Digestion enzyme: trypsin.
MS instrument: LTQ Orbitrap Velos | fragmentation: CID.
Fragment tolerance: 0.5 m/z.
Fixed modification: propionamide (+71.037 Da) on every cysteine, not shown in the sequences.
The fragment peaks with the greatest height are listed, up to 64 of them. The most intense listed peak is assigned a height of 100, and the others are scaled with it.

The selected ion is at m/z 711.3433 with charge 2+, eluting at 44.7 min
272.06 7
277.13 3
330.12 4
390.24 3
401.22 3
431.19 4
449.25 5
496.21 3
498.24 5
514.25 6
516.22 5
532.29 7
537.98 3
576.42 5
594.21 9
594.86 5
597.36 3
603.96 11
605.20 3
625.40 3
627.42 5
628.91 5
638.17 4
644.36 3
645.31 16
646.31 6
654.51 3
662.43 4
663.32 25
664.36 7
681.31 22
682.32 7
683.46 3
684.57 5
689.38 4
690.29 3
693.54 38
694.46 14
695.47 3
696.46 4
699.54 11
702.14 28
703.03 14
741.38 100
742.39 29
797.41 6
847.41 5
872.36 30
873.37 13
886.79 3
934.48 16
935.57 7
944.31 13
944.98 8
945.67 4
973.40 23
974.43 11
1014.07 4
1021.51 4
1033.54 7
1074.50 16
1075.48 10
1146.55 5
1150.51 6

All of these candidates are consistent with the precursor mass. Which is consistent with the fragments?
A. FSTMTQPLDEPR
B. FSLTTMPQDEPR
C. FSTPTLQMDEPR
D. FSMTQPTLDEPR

Answer: B (FSLTTMPQDEPR). The b and y ions that match come to 9 for A, 15 for B, 7 for C and 9 for D.

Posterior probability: 0.99
Matched peaks: 741.38 (y6) | 872.36 (y7) | 742.39 (y6 isotope) | 702.14 (precursor-H2O^2) | 663.32 (b6-H2O) | 973.40 (y8) | 681.31 (b6) | 1074.50 (y9) | 873.37 (y7 isotope) | 974.43 (y8 isotope) | 1075.48 (y9 isotope) | 594.21 (y10^2) | 682.32 (b6 isotope) | 272.06 (y2) | 664.36 (b6-H2O isotope) | 532.29 (b5-H2O) | 1150.51 (b10) | 516.22 (y4) | 449.25 (b4) | 498.24 (y4-H2O) | 1021.51 (b9) | 330.12 (b3-H2O) | 431.19 (b4-H2O) | 401.22 (y3) | 644.36 (y5)